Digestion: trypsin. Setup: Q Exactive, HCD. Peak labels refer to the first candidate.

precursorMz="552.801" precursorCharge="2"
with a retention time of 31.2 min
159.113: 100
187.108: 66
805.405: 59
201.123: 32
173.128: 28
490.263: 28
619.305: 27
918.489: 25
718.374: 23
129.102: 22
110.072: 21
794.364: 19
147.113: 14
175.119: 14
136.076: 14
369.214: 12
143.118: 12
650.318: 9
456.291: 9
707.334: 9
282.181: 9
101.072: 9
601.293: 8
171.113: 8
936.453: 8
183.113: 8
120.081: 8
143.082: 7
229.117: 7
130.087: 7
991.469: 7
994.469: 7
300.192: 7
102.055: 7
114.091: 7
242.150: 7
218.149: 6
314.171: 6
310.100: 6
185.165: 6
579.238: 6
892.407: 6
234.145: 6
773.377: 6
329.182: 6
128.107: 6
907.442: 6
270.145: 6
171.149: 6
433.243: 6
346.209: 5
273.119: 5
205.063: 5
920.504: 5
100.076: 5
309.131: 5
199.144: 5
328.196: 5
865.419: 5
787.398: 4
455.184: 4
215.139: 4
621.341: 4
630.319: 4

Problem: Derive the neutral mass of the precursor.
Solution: Computed: 1103.587 Da. Method: (m/z − 1.00728) × 2.

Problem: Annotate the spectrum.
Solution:
147.113 → y1 +K
218.149 → y2 +A
346.209 → y3 +Q
433.243 → y4 +S
490.263 → y5 +G
619.305 → y6 +E
718.374 → y7 +V
805.405 → y8 +S
918.489 → y9 +I
187.108 → b2 +SV
300.192 → b3 +I
129.102 → y1-H2O
130.087 → y1-NH3
201.123 → y2-NH3
328.196 → y3-H2O
329.182 → y3-NH3
601.293 → y6-H2O
787.398 → y8-H2O
282.181 → b3-H2O
369.214 → b4-H2O
159.113 → a2
229.117 → internal VE
273.119 → internal GSQ
101.072 → immonium Q
102.055 → immonium E

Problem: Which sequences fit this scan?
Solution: SVISVEGSQAK - near certain

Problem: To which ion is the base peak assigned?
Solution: The peak at m/z 159.113 comes from a2, that is, the first 2 residues (SV), charge 1+, minus CO.

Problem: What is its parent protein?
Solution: Probable RNA-binding protein CG14230 (CG14230, Q9VWD4), residues 216 to 226.